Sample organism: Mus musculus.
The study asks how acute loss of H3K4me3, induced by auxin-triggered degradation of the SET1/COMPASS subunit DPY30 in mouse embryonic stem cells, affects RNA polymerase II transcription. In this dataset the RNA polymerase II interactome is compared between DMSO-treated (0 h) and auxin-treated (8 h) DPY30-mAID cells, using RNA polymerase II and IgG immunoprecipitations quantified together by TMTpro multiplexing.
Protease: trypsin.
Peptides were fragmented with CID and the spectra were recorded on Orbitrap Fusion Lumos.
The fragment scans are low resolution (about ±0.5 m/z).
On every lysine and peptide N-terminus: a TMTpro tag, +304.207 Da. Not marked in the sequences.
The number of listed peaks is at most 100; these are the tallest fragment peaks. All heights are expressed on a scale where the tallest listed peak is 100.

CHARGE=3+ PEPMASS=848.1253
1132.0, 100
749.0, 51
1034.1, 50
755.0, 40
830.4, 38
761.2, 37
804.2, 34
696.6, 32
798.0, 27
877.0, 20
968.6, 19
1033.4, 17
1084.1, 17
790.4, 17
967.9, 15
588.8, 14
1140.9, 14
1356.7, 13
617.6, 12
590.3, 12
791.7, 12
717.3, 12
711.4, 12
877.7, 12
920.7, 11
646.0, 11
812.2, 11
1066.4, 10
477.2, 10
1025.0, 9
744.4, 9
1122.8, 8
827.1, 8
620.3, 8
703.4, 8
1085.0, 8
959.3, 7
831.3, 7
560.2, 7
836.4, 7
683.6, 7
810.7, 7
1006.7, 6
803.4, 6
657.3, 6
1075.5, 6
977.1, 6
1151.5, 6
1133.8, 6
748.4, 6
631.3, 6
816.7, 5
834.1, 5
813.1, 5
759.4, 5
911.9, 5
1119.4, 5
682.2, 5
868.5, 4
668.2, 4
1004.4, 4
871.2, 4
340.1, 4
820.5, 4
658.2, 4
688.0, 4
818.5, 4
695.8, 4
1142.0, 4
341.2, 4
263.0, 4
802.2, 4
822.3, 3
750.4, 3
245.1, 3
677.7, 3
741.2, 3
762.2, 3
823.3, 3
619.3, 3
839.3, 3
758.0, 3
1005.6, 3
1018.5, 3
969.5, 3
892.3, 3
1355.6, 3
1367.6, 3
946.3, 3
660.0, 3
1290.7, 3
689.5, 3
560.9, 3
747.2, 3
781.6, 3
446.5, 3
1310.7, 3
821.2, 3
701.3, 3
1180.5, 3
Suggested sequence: NVLIFDLGGGTFDVSILTIED [probable]
Modified residues: only the fixed ones; Theoretical neutral mass: 2541.3539 Da; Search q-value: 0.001; Neutral mass: 2541.354 Da; Cleavage: one end was not made by the enzyme; Stretches of unproven order: N1-L3, F5-G8, F12-V14, E20-D21
Assignments:
  263.0 y2
  477.2 y4
  590.3 y5
  703.4 y6
  790.4 y7
  1151.5 y10
  631.3 b3
  744.4 b4
  588.8 b8 2+
  617.6 b9 2+
  1290.7 b10
  646.0 b10 2+
  696.6 b11 2+
  877.0 b14 2+
  920.7 b15 2+
  1034.1 b17 2+
  1084.1 b18 2+
  1140.9 b19 2+
  761.2 b12-H2O 2+
  1132.0 b19-H2O 2+